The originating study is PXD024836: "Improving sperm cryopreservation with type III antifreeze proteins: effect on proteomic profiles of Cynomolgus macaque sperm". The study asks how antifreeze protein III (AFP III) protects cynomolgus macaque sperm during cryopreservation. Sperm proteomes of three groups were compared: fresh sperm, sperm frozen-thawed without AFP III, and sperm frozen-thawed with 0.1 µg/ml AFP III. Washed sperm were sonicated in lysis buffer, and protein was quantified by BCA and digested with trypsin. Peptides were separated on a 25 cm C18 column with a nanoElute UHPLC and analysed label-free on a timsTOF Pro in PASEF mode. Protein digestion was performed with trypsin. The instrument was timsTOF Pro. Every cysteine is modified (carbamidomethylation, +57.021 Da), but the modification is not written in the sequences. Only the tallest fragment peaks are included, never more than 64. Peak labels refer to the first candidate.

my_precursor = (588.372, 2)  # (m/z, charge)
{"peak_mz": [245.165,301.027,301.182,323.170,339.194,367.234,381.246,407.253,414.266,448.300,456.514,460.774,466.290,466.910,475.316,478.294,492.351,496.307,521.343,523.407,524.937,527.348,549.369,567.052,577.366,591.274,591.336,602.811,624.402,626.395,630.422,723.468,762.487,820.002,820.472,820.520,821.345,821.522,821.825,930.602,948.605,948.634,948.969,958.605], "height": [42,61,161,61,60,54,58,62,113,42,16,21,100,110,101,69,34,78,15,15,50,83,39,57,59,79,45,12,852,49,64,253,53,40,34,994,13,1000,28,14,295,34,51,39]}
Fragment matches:
301.182  y3 +GPK
414.266  y4 +I
527.348  y5 +L
624.402  y6 +P
723.468  y7 +V
820.520  y8 +P
948.605  y9 +K
762.487  b7
339.194  b3-NH3
381.246  PLIG internal
478.294  PLIGP internal
577.366  PVPLIG internal
821.522  y8 isotope
Matches: {"NLKPVPLIGPK": 0.99}
Modifications: none; Calculated mass: 1174.7438 Da; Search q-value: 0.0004; Peptide ends: one end was not made by the enzyme